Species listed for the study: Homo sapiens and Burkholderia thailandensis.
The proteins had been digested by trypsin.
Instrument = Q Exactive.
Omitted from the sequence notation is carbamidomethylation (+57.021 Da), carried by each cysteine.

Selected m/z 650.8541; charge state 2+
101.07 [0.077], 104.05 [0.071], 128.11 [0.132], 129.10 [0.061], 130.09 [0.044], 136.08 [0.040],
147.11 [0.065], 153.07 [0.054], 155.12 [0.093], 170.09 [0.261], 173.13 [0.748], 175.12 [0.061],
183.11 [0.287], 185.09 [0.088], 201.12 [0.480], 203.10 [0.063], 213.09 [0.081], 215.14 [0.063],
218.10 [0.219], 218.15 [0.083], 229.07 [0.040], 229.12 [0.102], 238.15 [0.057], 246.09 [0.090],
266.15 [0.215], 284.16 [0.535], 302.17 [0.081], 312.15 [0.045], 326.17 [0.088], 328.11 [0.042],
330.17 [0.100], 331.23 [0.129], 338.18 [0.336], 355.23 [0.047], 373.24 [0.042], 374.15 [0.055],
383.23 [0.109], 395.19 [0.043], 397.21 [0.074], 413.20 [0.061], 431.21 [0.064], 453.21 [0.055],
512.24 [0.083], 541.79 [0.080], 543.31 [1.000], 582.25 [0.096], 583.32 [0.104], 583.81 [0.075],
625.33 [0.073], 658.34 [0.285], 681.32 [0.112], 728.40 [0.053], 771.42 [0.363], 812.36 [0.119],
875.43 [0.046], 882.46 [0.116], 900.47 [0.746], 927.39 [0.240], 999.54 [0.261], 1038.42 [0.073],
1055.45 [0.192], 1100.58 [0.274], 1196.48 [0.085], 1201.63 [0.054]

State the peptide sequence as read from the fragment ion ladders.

Neutral mass 1299.694 Da (precursor m/z 650.8541, 2+).

y ladder as read from the C-terminus, with water plus a proton (19.018) as the base:
y1 147.11: +128.09 = K
y2 218.15: +71.04 = A
y3 331.23: +113.08 = L/I
y5 543.31: +212.08 = a gap that fits D + P (order open)
y6 658.34: +115.03 = D
y7 771.42: +113.08 = L/I
y8 900.47: +129.05 = E
y9 999.54: +99.07 = V
y10 1100.58: +101.04 = T
y11 1201.63: +101.05 = T
MH+ exceeds the last y ion by 99.07, corresponding to V

b ladder, starting at 1.007 for a proton, read from the N-terminus:
b2 201.12: +200.11 = a gap that fits L/I + S, or T + V (order open)
b3 302.17: +101.05 = T

Together the steps give VTTVELD[212.08 Da]LAK, with each open stretch written as its mass. Each L may be isoleucine.

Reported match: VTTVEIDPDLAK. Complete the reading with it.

212.08 = PD (calculated 212.080)
Total: 1299.692 Da calculated, 1299.694 Da from the precursor.

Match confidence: 99%
Matched peaks: 543.31 is y5, 173.13 is a2, 900.47 is y8, 284.16 is b3-H2O, 201.12 is b2, 771.42 is y7, 183.11 is b2-H2O, 658.34 is y6, 1100.58 is y10, 999.54 is y9, 331.23 is y3, 882.46 is y8-H2O, 383.23 is b4-H2O, 229.12 is internal-VE, 330.17 is internal-TVE, 326.17 is internal-IDP, 185.09 is internal-DP-CO, 218.15 is y2, 213.09 is internal-DP, 302.17 is b3, 541.79 is y10-H2O²⁺, 397.21 is internal-PDLA, 147.11 is y1, 431.21 is internal-TTVE, 203.10 is internal-TT, 129.10 is y1-H2O, 1201.63 is y11, 312.15 is internal-TVE-H2O, 130.09 is y1-NH3, 328.11 is internal-DPD